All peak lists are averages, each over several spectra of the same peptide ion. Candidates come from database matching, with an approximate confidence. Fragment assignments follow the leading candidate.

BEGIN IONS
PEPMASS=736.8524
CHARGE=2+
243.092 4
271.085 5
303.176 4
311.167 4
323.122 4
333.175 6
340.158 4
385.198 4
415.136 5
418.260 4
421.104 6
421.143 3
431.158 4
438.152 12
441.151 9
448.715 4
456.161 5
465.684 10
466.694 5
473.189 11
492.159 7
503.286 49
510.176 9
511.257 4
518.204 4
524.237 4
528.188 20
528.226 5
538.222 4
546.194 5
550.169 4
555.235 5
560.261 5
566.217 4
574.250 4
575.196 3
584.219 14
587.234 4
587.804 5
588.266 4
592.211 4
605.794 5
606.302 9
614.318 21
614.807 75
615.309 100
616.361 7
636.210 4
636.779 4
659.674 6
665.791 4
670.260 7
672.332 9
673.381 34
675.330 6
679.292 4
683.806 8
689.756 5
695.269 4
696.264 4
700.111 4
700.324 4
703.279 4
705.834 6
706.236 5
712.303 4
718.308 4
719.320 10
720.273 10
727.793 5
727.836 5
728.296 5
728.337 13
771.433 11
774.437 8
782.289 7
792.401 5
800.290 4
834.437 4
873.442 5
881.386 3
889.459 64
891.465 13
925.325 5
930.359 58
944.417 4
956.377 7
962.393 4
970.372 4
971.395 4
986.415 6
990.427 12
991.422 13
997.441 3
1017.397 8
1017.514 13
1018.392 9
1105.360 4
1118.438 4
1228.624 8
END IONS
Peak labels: y_2 +QR at 303.18; y_4 +SI at 503.29; y_5 +I at 616.36; y_6 +G at 673.38; y_7 +T at 774.44; y_8 +N[+0.9840] at 889.46; y_9 +Q at 1017.51; y_11 +PN at 1228.62; y_11^2 at 614.81; y_12^2 +D at 672.33; b_4 at 456.16; b_5 +Q at 584.22; b_7 +N[+0.9840]T at 800.29; b_9 +GI at 970.37; y_11-H2O^2 at 605.79; y_11-NH3^2 at 606.30; b_4-H2O at 438.15; b_5-H2O at 566.22; b_7-H2O at 782.29; precursor-H2O^2 at 727.84; precursor-NH3^2 at 728.34; PNQ internal at 340.16; y_11^2 iso1 at 615.31
ID: EDPNQN[+0.9840]TGISIQR (almost certain, 99%)
Mods: deamidation on N6
Elemental formula: C59H97N19O25
Backbone bonds with an ion: 9 of 12

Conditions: Species sampled: Zea mays. Fragmentation: CID.